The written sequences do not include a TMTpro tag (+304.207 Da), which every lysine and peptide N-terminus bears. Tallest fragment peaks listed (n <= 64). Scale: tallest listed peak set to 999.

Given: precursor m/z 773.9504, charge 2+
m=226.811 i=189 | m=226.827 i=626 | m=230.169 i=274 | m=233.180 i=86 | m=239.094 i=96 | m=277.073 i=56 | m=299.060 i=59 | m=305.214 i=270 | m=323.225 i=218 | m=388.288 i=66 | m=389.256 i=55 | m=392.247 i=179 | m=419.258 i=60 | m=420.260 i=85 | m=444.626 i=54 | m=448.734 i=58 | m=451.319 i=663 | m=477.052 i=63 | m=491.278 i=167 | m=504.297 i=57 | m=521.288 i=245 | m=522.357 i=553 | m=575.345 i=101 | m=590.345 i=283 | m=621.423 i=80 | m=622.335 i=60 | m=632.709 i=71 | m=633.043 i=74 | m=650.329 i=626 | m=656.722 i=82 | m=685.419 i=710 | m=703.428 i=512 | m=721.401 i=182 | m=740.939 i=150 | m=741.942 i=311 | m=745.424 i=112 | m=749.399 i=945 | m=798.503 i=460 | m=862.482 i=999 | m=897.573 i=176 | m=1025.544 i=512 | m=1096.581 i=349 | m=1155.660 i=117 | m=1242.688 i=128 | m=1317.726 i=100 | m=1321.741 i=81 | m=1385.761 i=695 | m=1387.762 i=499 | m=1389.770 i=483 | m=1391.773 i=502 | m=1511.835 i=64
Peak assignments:
451.319	y1 +K
522.357	y2 +A
685.419	y3 +Y
798.503	y4 +I
897.573	y5 +V
1155.660	y7 +EE
392.247	b1 +S
521.288	b2 +E
650.329	b3 +E
749.399	b4 +V
862.482	b5 +I
1025.544	b6 +Y
1096.581	b7 +A
622.335	a3
721.401	a4
305.214	tag ion
Best candidate: SEEVIYAK
Probability correct: 99%
Chemical formula: C58[13C]14H117N11[15N]4O21
Error: -2.4 ppm
Backbone bonds with an ion: 7 of 7
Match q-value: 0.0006
Protein: Uncharacterized protein (Bd2846, Q6MJD3)
Position in protein: 69-76
Taxon: Bdellovibrio bacteriovorus
Measured neutral mass: 1545.886 Da
Residues whose order the peaks leave open: none

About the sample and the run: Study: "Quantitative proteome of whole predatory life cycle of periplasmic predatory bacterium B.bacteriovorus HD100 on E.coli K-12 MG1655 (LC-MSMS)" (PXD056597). The sample analysed here came from Bdellovibrio bacteriovorus HD100. Proteins were proteolysed with trypsin. The mass spectrometer was Orbitrap Fusion Lumos.